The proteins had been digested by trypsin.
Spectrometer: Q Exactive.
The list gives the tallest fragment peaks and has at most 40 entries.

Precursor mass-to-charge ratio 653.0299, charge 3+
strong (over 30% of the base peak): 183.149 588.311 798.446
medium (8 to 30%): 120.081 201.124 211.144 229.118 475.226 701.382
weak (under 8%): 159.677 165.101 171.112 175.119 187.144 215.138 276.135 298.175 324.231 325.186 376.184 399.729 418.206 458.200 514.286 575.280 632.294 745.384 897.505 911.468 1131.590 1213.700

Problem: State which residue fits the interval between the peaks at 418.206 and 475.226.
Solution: Gap 57.020: glycine (G), residue mass 57.021.

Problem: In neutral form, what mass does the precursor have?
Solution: With 1.00728 as the proton mass, (m/z − 1.00728) × 3 = 1956.068 Da.

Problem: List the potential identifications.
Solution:
1. DLFQAGLTTIVPIIGGGER [99%]

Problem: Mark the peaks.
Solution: y1+ at 175.119, y4+ at 418.206, y5+ at 475.226, y6+ at 588.311, y7+ at 701.382, y8+ at 798.446, y8++ at 399.729, y9+ at 897.505, b2+ at 229.118, b3+ at 376.184, b5+ at 575.280, b6+ at 632.294, b7+ at 745.384, y5-NH3+ at 458.200, a2+ at 201.124, internal GL at 171.112, internal PI-CO at 183.149, internal LT-CO at 187.144, internal PI at 211.144, internal LT at 215.138, internal FQ at 276.135, Imm-F at 120.081

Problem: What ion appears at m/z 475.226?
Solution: m/z: 475.226 | Ion: y5+ | Description: the last 5 residues (GGGER), charge 1+

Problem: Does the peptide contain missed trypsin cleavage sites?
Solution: Zero missed sites.